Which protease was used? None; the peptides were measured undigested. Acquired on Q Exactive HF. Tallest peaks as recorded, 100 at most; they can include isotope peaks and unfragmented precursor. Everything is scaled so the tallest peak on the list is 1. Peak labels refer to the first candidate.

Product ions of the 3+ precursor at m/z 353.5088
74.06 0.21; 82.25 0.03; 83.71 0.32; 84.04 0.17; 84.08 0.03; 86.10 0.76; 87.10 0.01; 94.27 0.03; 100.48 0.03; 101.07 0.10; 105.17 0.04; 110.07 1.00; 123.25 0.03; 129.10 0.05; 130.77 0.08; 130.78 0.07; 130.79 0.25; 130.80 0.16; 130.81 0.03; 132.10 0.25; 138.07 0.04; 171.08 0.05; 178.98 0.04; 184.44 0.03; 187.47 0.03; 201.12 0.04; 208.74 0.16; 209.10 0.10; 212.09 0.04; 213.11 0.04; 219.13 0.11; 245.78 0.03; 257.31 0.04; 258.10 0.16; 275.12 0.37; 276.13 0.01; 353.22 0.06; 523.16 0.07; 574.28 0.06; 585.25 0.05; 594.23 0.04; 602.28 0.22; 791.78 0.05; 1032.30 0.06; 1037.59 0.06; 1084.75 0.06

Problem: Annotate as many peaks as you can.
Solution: y1+ (132.10); y2+ (219.13); b2+ (275.12); b2++ (138.07); b5+ (602.28); y2-H2O+ (201.12); b5-NH3+ (585.25); a5+ (574.28); internal AH (209.10); Imm-T (74.06); Imm-Q-NH3 (84.04); Imm-L/I (86.10); Imm-Q (101.07); Imm-H (110.07); Imm-L/I 13C (87.10); b2+ 13C (276.13)

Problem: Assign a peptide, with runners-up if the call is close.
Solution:
1) HHQQAHTSL: very strong